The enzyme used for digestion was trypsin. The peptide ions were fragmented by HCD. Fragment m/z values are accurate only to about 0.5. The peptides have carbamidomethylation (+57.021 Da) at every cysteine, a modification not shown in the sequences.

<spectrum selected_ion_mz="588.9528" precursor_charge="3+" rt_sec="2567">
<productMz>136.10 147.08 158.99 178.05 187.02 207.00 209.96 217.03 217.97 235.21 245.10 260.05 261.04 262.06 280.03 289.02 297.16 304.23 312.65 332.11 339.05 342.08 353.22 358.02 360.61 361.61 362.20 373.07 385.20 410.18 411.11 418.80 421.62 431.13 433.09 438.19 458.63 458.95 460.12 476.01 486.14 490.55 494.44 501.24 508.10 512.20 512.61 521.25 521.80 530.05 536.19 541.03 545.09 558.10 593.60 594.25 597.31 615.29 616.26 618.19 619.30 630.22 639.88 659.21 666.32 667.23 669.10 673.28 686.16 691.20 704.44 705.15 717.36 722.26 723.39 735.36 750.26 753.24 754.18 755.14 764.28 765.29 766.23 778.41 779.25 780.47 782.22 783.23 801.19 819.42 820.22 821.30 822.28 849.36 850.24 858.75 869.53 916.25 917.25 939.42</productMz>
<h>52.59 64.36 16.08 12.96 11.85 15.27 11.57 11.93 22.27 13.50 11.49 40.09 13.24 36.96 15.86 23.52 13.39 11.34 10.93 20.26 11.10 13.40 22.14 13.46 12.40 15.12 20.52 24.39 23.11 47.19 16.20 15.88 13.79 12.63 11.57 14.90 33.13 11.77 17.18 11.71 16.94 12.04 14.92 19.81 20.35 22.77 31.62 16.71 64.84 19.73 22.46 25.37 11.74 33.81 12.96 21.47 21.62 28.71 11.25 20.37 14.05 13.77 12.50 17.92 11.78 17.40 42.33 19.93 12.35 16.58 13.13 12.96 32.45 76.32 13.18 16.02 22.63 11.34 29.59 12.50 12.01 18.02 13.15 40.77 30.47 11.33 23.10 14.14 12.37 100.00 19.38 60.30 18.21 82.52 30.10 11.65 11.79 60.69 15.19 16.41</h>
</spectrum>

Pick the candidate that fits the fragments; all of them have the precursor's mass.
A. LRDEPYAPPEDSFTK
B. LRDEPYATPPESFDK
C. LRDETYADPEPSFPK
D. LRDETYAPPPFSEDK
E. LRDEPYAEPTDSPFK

It is D, LRDETYAPPPFSEDK.

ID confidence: 0.99
Peak labels:
  819.42 y7
  849.36 b7
  722.26 y6
  147.08 y1
  916.25 y8
  136.10 imm(Y)
  410.18 y7²⁺
  778.41 b6
  262.06 y2
  458.63 y8²⁺
  850.24 b7+i
  615.29 b5
  385.20 b3
  597.31 b5-H2O
  820.22 y7+i
  917.25 y8+i
  494.44 y9²⁺
  723.39 y6+i
  616.26 b5+i